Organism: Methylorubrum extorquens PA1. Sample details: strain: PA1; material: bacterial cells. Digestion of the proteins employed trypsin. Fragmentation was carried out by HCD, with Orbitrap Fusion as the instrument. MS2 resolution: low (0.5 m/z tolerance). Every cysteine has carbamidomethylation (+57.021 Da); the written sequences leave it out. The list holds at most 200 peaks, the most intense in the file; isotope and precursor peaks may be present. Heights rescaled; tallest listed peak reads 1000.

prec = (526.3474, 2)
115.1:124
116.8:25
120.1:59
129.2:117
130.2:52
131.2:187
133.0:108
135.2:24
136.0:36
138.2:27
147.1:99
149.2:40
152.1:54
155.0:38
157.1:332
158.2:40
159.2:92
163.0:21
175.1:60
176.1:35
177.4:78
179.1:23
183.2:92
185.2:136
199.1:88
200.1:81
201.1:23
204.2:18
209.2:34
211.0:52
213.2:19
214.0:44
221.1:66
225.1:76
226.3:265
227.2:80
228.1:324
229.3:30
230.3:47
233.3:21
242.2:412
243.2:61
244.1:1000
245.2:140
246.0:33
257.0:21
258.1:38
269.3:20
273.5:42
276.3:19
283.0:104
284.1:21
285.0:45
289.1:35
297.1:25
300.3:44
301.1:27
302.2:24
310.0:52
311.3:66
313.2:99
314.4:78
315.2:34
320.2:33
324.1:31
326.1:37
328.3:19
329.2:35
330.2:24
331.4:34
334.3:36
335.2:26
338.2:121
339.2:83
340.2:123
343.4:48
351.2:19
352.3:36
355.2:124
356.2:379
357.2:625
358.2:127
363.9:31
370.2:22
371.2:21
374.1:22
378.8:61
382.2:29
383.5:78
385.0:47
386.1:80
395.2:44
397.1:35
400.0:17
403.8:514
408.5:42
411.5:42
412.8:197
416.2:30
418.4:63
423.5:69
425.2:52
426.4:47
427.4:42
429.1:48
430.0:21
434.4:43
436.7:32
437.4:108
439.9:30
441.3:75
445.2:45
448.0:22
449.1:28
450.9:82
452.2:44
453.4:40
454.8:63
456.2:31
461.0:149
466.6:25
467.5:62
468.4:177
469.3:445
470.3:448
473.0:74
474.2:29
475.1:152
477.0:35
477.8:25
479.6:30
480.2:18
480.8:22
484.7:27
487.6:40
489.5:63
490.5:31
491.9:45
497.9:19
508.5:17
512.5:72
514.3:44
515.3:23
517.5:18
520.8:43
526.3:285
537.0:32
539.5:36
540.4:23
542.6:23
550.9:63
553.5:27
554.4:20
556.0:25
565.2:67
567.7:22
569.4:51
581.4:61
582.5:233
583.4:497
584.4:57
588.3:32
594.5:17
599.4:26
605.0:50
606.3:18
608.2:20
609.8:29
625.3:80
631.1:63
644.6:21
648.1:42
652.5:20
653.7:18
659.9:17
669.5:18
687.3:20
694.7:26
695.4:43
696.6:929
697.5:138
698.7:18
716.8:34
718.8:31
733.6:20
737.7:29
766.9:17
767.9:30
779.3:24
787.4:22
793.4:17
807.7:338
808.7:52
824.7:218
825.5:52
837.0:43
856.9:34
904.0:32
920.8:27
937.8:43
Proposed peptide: (carb)-ALQLILLPK
Posterior probability: 90%
PTMs: carbamylation on the N-terminus
Matched intensity: 36%
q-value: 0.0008
Measured neutral mass: 1050.680 Da
Residues the ladder does not order: none
Fragment ions: b1 (115.1), y1 (147.1), b2 (228.1), y2 (244.1), b3-H2O (338.2), y3-NH3 (340.2), b3 (356.2), y3 (357.2), y3 13C (358.2), y7^2 (412.8), b4 (469.3), y4 (470.3), b5 (582.5), y5 (583.4), y5 13C (584.4), b6 (695.4), y6 (696.6), y6 13C (697.5)